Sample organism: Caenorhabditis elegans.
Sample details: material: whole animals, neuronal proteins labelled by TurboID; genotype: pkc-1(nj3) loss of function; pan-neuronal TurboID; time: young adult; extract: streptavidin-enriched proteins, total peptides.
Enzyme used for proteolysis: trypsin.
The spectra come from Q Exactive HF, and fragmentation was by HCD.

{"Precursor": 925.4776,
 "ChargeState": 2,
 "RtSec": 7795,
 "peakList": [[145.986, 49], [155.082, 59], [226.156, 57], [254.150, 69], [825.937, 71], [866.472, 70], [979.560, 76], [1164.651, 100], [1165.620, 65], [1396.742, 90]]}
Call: AEPGVTMGQLSQYLISR
Chance of being right: 0.90
Mods: none; Share of listed intensity explained: 66%; Taxon: Caenorhabditis elegans
Identified fragments: int PG = 155.082; int PGV = 254.150; y7 = 866.472; y8 = 979.560; y10 = 1164.651; y12 = 1396.742